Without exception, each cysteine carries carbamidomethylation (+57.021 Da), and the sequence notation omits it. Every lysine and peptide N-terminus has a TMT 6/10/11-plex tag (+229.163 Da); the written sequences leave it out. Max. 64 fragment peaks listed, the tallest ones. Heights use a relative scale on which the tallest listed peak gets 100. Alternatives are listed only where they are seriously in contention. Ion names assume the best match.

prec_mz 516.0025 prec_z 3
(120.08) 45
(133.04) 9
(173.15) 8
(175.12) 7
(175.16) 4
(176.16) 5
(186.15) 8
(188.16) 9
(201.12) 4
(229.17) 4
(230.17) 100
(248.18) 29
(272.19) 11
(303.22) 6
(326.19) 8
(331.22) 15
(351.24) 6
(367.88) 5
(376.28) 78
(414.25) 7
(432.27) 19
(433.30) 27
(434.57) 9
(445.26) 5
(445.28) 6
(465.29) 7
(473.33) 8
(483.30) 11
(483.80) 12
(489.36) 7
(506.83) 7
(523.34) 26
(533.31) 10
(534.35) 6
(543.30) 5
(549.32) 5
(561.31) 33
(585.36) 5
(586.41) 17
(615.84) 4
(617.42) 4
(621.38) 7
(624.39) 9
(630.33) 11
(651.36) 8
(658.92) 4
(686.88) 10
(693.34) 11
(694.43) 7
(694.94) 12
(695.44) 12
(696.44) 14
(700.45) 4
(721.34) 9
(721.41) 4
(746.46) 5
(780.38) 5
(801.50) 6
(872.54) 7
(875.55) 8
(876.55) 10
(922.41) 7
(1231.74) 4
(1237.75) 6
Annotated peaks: y1 (376.28), y2 (489.36), y3 (617.42), y4 (746.46), b2^2 (351.24), b4^2 (465.29), intact tag (230.17)
Best candidate: NKVEQLK
Chance of being right: 90%
Elemental formula: C61[13C]12H127N14[15N]3O18
Theoretical neutral mass: 1544.9859 Da
Intensity explained: 26%
Protein: ELKS/Rab6-interacting/CAST family member 1 (ERC1, Q8IUD2)
Protein positions: 438-444
Neutral mass: 1544.986 Da

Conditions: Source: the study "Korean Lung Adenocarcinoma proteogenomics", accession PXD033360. Sample source (organism): Homo sapiens. Recorded for this sample: material: lung tissue; clinical group: never-smoker lung adenocarcinoma without EGFR or ALK alteration; extract: tryptic peptides, high-pH reversed-phase fraction, global proteome; fraction: 14. Enzyme used for proteolysis: trypsin. Note that the data were acquired on Q Exactive with HCD fragmentation.